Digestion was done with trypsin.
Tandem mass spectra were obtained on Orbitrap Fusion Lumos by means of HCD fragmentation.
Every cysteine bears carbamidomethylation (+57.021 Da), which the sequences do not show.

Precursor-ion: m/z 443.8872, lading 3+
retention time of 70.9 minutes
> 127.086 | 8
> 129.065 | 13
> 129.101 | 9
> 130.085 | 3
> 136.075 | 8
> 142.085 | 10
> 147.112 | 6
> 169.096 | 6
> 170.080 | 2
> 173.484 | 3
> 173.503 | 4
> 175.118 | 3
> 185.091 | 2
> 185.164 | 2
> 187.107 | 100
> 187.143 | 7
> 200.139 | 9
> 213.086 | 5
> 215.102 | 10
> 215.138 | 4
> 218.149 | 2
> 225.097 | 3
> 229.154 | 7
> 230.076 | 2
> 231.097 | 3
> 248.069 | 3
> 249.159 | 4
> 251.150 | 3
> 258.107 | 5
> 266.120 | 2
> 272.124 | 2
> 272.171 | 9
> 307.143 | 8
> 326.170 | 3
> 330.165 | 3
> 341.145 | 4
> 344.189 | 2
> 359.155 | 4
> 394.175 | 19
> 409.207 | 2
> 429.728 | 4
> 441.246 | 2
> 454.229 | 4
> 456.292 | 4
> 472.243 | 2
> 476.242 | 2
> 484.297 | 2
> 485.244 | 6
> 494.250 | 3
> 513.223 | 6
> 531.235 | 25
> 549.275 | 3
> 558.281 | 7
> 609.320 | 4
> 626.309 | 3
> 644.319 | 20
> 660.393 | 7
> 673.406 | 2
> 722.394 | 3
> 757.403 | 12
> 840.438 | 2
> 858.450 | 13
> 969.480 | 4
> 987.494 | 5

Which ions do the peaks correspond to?
int(GA) 129.07
y1-H2O 129.10
y1-NH3 130.09
y1 147.11
a2 187.11
int(TL-CO) 187.14
int(ET-H2O) 213.09
b2 215.10
int(TL) 215.14
int(HS) 225.10
int(ET) 231.10
int(SC) 248.07
int(LH) 251.15
int(GAE) 258.11
y4++ 266.12
b3 272.12
y2 307.14
int(GAET) 359.16
y3 394.18
y7++ 429.73
y8-H2O++ 485.24
y8++ 494.25
y4-H2O 513.22
y4 531.24
y10-H2O++ 549.28
y10++ 558.28
y5-H2O 626.31
y5 644.32
y6 757.40
y7-H2O 840.44
y7 858.45
y8-H2O 969.48
y8 987.49

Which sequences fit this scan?
DVGAETLLHSCK
Confidence: almost certain
Close rivals: none

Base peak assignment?
The annotation at m/z 187.107 is a2, which stands for the first 2 residues (DV), charge 1+, minus CO.

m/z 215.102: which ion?
Ion b2 is the peak at m/z 215.102: the first 2 residues (DV), charge 1+.